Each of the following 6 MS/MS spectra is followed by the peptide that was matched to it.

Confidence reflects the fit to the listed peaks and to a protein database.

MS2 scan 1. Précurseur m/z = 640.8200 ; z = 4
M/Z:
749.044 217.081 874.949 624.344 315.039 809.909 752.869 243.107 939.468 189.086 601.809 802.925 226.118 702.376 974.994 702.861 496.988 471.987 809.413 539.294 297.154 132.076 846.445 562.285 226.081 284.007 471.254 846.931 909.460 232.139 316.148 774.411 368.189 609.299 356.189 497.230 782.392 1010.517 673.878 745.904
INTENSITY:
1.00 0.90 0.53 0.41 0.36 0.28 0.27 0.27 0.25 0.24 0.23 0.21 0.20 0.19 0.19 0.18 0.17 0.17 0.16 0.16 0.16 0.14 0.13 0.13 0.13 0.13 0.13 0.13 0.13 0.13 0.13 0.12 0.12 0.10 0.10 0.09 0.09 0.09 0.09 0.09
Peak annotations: y2 = 232.139; y9^2 = 539.294; y11^2 = 624.344; y12^2 = 673.878; y14^2 = 745.904; y15^2 = 774.411; y16^2 = 802.925; y17^2 = 846.445; y18^2 = 874.949; y19^2 = 939.468; y20^2 = 974.994; y21^2 = 1010.517; y24^3 = 749.044; b2 = 217.081; b3 = 316.148; a2 = 189.086; PGA internal = 226.118; PGAA internal = 297.154; PGAAA internal = 368.189; PGAAAE internal = 497.230
Hits:
#1 SEVPGAAAEGSGGSGVGIGDRFKIEGR: confident, 99%
PTMs: none
Formula: C107H174N34O39
Theoretical neutral mass: 2559.2677 Da
Bonds covered: 14 of 26
Protein's organism: Homo sapiens

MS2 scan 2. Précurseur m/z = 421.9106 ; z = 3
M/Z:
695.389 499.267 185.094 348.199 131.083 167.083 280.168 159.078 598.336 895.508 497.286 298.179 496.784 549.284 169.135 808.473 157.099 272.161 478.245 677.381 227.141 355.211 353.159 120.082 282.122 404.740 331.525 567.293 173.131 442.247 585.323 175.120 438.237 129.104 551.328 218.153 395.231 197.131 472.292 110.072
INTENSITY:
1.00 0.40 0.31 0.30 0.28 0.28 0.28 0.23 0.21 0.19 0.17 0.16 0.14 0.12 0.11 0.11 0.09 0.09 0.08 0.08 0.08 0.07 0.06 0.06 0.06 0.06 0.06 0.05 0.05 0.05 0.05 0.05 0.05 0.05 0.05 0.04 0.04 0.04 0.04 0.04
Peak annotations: y2 = 218.153; y3 = 355.211; y4 = 442.247; y5 = 499.267; y6 = 598.336; y7 = 695.389; y7^2 = 348.199; y8 = 808.473; y8^2 = 404.740; y9 = 895.508; y10^2 = 496.784; y10^3 = 331.525; b2 = 159.078; b3 = 272.161; y1-18 = 129.104; y7-18 = 677.381; b5-18 = 438.237; b6-18 = 551.328; a2 = 131.083; VG internal = 157.099; PS-18 internal = 167.083; PV-28 internal = 169.135; PS internal = 185.094; PV internal = 197.131; LPS-18 internal = 280.168; GSH internal = 282.122; LPS internal = 298.179; GSHA internal = 353.159; PSLP internal = 395.231; PVGSH internal = 478.245; PVGSHA internal = 549.284; immonium H = 110.072; y10^2 M+1 = 497.286
Hits:
#1 SALPSLPVGSHAK: confident, 99%
PTMs: none
Formula: C56H94N16O17
Theoretical neutral mass: 1262.6983 Da
Bonds covered: 10 of 12
Protein's organism: Homo sapiens

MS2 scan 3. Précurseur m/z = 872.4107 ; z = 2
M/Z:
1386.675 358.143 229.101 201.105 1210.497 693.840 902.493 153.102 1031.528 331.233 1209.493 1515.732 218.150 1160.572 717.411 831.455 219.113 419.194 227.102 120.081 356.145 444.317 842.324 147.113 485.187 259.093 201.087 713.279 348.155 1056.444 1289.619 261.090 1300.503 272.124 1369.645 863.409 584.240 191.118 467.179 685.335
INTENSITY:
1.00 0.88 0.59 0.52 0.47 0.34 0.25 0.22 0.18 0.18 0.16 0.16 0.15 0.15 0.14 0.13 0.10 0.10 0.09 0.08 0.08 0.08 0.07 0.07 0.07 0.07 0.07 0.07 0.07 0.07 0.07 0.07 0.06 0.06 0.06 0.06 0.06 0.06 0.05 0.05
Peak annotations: y1 = 147.113; y2 = 218.150; y3 = 331.233; y4 = 444.317; y7 = 717.411; y8 = 831.455; y9 = 902.493; y10 = 1031.528; y11 = 1160.572; y12 = 1289.619; y13 = 1386.675; y13^2 = 693.840; b2 = 229.101; b3 = 358.143; b5 = 584.240; b6 = 713.279; b7 = 842.324; b12 = 1300.503; y13-17 = 1369.645; a2 = 201.105; prec-18^2 = 863.409; EA internal = 201.087; EP internal = 227.102; EE internal = 259.093; ME internal = 261.090; EPE internal = 356.145; EPEE internal = 485.187
Hits:
#1 PMEPEEEANGSEILAK: confident, 99%
PTMs: none
Formula: C73H118N18O29S
Theoretical neutral mass: 1742.8033 Da
Bonds covered: 12 of 15
Protein's organism: Homo sapiens

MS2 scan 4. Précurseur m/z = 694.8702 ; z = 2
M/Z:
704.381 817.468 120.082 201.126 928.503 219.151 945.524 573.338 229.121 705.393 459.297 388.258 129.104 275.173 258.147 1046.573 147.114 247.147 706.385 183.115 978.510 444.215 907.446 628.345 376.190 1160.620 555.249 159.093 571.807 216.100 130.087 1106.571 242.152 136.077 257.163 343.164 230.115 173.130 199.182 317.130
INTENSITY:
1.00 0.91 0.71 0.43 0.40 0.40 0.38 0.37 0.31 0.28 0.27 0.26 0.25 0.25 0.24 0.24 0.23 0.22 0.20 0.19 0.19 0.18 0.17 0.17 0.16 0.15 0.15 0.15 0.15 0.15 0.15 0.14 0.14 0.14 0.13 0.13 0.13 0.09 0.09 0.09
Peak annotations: y1 = 147.114; y2 = 275.173; y3 = 388.258; y4 = 459.297; y5 = 573.338; y6 = 704.381; y7 = 817.468; y8 = 945.524; y9 = 1046.573; y10 = 1160.620; b2 = 229.121; b3 = 343.164; b4 = 444.215; y1-18 = 129.104; y1-17 = 130.087; y2-18 = 257.163; y2-17 = 258.147; y8-17 = 928.503; y10-18^2 = 571.807; b5-17 = 555.249; a2 = 201.126; NT internal = 216.100; TQ internal = 230.115; QI internal = 242.152; MNA internal = 317.130
Hits:
#1 LDNTQIMNALQK: confident, 99%
PTMs: none
Formula: C58H101N17O20S
Theoretical neutral mass: 1387.7129 Da
Bonds covered: 10 of 11
Protein's organism: Homo sapiens

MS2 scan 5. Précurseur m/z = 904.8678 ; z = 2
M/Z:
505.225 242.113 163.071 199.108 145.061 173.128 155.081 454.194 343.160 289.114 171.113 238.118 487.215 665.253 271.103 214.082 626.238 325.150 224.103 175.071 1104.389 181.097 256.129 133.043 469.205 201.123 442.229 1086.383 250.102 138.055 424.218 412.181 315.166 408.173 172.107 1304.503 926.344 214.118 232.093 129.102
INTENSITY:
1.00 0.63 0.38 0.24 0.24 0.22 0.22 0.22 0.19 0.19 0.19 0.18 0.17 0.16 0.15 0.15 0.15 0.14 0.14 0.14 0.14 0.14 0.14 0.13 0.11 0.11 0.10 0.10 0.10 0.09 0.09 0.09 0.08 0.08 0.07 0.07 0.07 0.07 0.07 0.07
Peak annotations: y2 = 163.071; y3 = 250.102; y5 = 408.173; y6 = 505.225; y7 = 665.253; y10 = 926.344; b2 = 201.123; b5 = 442.229; b14 = 1304.503; y2-18 = 145.061; y3-18 = 232.093; y4-18 = 289.114; y6-18 = 487.215; b5-18 = 424.218; a2 = 173.128; PG internal = 155.081; PT-28 internal = 171.113; SS internal = 175.071; PT-18 internal = 181.097; PT internal = 199.108; PGS-18 internal = 224.103; PTG-18 internal = 238.118; PGS internal = 242.113; PTG internal = 256.129; PTGS internal = 343.160; PGSPD internal = 454.194; immonium C(cam) = 133.043
Hits:
#1 SLPGSPDGN[Deamidated]GSSSC[Carbamidomethyl]PTGSSG: fairly confident, 90%
PTMs: deamidation on N9 and carbamidomethylation on C14
Formula: C69H109N21O34S
Theoretical neutral mass: 1807.7167 Da
Bonds covered: 8 of 19
Protein's organism: Homo sapiens

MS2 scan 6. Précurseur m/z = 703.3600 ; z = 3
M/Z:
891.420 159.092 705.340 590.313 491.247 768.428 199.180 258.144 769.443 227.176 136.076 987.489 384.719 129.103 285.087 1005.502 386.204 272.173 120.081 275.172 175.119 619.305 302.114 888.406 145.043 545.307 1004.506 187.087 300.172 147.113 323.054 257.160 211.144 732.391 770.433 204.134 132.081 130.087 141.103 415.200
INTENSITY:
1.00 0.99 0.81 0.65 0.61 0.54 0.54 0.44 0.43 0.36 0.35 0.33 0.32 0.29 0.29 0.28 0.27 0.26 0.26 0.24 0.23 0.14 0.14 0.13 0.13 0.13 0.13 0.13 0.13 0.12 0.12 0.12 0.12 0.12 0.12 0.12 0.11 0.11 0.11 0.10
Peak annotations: y1 = 147.113; y2 = 275.172; y4 = 491.247; y5 = 590.313; y6 = 705.340; y7 = 891.420; y8 = 1004.506; b2 = 227.176; y1-18 = 129.103; y1-17 = 130.087; y2-18 = 257.160; y2-17 = 258.144; y3-18 = 386.204; b9-18 = 888.406; a2 = 199.180; LW-28 internal = 272.173; LW internal = 300.172; WD internal = 302.114; LWD internal = 415.200; immonium Y = 136.076; immonium W = 159.092
Hits:
#1 LLAGYEDGSVVLWDVSEQK: confident, 99%
PTMs: none
Formula: C95H146N22O32
Theoretical neutral mass: 2107.0474 Da
Bonds covered: 8 of 18
Protein's organism: Homo sapiens

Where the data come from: The biological material was derived from Homo sapiens. Precursors were fragmented using HCD.